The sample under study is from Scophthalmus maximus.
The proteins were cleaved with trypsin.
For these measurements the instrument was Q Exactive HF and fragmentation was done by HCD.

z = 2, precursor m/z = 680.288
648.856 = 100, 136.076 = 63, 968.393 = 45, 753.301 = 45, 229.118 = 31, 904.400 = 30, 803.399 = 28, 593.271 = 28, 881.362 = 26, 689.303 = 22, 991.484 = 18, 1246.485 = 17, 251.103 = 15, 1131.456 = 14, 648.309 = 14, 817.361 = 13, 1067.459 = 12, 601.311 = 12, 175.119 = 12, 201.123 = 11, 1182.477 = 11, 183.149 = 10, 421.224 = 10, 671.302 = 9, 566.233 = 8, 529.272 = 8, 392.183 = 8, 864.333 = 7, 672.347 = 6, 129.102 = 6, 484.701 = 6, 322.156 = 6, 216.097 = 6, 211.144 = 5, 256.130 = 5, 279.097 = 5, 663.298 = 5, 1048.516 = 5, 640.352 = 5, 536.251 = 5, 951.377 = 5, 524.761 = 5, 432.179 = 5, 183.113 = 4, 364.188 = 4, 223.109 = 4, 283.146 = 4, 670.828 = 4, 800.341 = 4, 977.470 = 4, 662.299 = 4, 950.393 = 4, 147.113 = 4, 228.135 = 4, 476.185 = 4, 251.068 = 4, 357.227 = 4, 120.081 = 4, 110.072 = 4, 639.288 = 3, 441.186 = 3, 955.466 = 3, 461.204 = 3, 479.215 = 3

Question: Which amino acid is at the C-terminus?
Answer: That is arginine (R).

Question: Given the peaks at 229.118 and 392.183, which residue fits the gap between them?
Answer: Spacing 163.065 -> tyrosine (Y), residue mass 163.063.

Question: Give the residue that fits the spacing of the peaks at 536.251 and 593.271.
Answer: The step is 57.020; glycine (G) has residue mass 57.021 and matches it.

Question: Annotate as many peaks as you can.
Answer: y1 +R 175.12 | y2 +M[Oxidation] 322.16 | y3 +V 421.22 | y4 +D 536.25 | y5 +G 593.27 | y6 +C[Carbamidomethyl] 753.30 | y7 +Q 881.36 | y7(2+) 441.19 | y8 +S 968.39 | y8(2+) 484.70 | y9 +Y 1131.46 | y9(2+) 566.23 | y10 +N[Deamidated] 1246.49 | b2 +IN[Deamidated] 229.12 | b3 +Y 392.18 | b4 +S 479.22 | y3-CH4SO 357.23 | y5-CH4SO 529.27 | y6-CH4SO 689.30 | y7-CH4SO 817.36 | y7-NH3 864.33 | y7-H2O(2+) 432.18 | y8-CH4SO 904.40 | y8-H2O 950.39 | y8-NH3(2+) 476.19 | y9-CH4SO 1067.46 | b4-H2O 461.20 | a2 201.12 | a3 364.19 | internal SQ 216.10 | internal YS-CO 223.11 | internal YS 251.10 | internal N[Deamidated]Y 279.10 | imm(Y) 136.08

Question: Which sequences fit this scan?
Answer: IN[Deamidated]YSQC[Carbamidomethyl]GDVM[Oxidation]R
Assignment confidence: 0.99

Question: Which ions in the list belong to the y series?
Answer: y1, y2, y3, y4, y5, y6, y7, y8, y9 and y10.

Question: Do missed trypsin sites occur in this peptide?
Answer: No.

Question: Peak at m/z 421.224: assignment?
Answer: At m/z 421.224 the ion is y3, which denotes the last 3 residues (VMR), charge 1+.